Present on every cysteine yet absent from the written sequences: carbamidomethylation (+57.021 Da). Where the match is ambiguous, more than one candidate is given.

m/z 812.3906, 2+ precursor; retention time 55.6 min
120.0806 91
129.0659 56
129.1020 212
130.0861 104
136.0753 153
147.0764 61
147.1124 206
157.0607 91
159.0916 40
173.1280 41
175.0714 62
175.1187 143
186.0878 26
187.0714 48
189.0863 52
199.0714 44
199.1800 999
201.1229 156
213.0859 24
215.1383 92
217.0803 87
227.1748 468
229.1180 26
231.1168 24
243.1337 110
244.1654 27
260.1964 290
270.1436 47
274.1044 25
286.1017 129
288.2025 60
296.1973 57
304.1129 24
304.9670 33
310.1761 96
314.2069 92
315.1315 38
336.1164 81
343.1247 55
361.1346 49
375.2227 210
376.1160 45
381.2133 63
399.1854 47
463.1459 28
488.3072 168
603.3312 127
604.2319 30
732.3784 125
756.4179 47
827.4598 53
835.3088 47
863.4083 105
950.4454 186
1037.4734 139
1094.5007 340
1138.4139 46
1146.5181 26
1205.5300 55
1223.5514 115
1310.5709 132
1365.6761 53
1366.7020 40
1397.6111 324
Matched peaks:
ion	m/z
y1-H2O	129.1020
y1-NH3	130.0861
SS-CO internal	147.0764
y1	147.1124
SS-H2O internal	157.0607
LS-CO internal	173.1280
SS internal	175.0714
EG internal	187.0714
SE-CO internal	189.0863
SE-H2O internal	199.0714
a2	199.1800
LS internal	201.1229
SE internal	217.0803
b2	227.1748
DI internal	229.1180
y2	260.1964
SEG internal	274.1044
SSE-H2O internal	286.1017
b3-H2O	296.1973
SSE internal	304.1129
b3	314.2069
SSEG internal	361.1346
y3	375.2227
MED internal	376.1160
SMED internal	463.1459
y4	488.3072
y5	603.3312
y6	732.3784
y7	863.4083
y8	950.4454
y9	1037.4734
y10	1094.5007
y11-H2O	1205.5300
y11	1223.5514
y12	1310.5709
y13	1397.6111
Hits:
  LLSSEGSSMEDIDLK (very high, 99%)
Elemental formula: C67H114N16O28S
Calculated monoisotopic mass: 1622.7709 Da
Precursor error: -2.6 ppm
Explained intensity: 77%
Bond coverage: 13 of 14
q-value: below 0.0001

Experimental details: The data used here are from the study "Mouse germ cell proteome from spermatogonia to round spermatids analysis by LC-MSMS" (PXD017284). The origin of the sample is Mus musculus. The sample: material: male germ cells; time: round spermatids; fraction: fraction 1. Protein cleavage by trypsin. The instrument in this experiment was Q Exactive HF; ions were fragmented by HCD.